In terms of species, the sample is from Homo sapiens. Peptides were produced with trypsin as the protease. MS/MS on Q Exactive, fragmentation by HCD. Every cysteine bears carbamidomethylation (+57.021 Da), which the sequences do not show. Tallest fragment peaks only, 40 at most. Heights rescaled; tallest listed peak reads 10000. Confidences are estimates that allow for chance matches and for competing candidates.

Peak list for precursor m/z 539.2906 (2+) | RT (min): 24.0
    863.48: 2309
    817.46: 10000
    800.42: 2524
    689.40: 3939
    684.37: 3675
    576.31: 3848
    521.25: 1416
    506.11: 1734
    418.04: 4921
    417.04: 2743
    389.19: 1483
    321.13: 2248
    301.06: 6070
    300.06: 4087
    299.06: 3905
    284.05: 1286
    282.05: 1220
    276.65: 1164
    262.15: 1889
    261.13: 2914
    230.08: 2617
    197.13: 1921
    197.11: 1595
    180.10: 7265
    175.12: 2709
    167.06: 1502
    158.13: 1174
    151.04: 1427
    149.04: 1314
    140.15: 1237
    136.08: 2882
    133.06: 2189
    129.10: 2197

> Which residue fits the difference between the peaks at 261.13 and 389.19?
Peak-to-peak difference 128.06; matches glutamine (Q), residue mass 128.06.

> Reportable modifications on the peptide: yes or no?
Yes, namely oxidation on M2.

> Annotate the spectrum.
  175.12 y1 +R
  262.15 y2 +S
  689.40 y6
  817.46 y7 +Q
  261.13 b2 +LM[Oxidation]
  389.19 b3 +Q
  197.13 b2-64

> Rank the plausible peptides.
LM[Oxidation]QLTNVSR (0.99)

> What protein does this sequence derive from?
Ankycorbin (RAI14, Q9P0K7), residues 684 to 692.

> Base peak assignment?
m/z 817.46 is labelled y7, which refers to the last 7 residues (QLTNVSR), charge 1+.

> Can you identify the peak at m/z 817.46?
The signal at m/z 817.46 corresponds to y7, namely the last 7 residues (QLTNVSR), charge 1+.

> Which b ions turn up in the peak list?
b2 and b3.